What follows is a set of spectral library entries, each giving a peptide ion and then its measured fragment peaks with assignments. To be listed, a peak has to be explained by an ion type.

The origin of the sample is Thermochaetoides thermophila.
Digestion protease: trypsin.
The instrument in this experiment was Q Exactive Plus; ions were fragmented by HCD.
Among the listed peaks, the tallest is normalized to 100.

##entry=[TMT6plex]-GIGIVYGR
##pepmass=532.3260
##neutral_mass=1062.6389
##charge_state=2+
#Product m/z	I(rel) (%)	ion
112.087	11	Imm-R-NH3
136.075	40	Imm-Y
158.092	25	y1-NH3
175.118	56	y1
215.113	21	y2-NH3
230.170	52	whole tag
232.140	9	y2
287.190	21	b1
372.280	10	a2
378.176	31	y3-NH3
395.201	8	y3
400.274	12	b2
457.296	29	b3
494.273	12	y4
523.318	9	precursor-H2O²⁺
542.384	23	a4
570.380	82	b4
641.455	9	a5
664.376	35	y6
669.448	100	b5
777.463	11	y7
832.510	23	b6
889.540	17	b7
Confidence in the match: near certain

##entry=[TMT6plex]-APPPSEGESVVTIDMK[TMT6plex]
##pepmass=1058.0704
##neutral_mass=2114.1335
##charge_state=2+
#Product m/z	I(rel) (%)	ion
195.112	4	int PP
230.169	34	whole tag
273.212	17	a1
301.206	37	b1
376.275	10	y1
398.258	12	b2
507.315	30	y2
622.341	15	y3
735.425	6	y4
808.441	3	b6
810.917	7	y13²⁺
836.473	20	y5
850.436	3	y14-H2O²⁺
859.446	71	y14²⁺
898.969	3	y15-H2O²⁺
899.469	5	y15-H2O²⁺ isotope
907.972	100	y15²⁺
935.541	13	y6
1034.610	5	y7
1121.641	10	y8
1180.600	3	b10
1250.687	3	y9
1307.707	7	y10
1608.819	3	b14
1620.828	13	y13
1717.882	7	y14
1814.932	6	y15
Confidence in the match: near certain

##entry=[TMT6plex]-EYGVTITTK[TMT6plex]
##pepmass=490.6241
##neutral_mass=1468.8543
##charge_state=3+
#Product m/z	I(rel) (%)	ion
136.075	21	Imm-Y
230.169	91	whole tag
376.274	100	y1
477.322	47	y2
522.272	18	b2
561.285	20	b3-H2O
578.370	98	y3
579.297	38	b3
678.362	21	b4
691.453	21	y4
761.402	18	b5-H2O
792.504	24	y5
Confidence in the match: near certain

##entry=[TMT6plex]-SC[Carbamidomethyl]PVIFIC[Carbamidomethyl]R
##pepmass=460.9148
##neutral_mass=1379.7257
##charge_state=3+
#Product m/z	I(rel) (%)	ion
120.080	9	Imm-F
133.043	2	Imm-C(cam)
158.092	2	y1-NH3
175.119	8	y1
230.170	3	whole tag
233.164	7	int IF-CO
261.159	5	int IF
274.121	2	int IC[Carbamidomethyl]
317.201	6	b1
318.122	13	y2-NH3
335.148	7	y2
431.204	4	y3-NH3
448.232	14	y3
459.221	2	b2-H2O
477.231	100	b2
574.284	4	b3
578.274	3	y4-NH3
595.301	49	y4
645.358	13	a4
673.353	27	b4
708.385	52	y5
786.437	4	b5
807.452	3	y6
Confidence in the match: near certain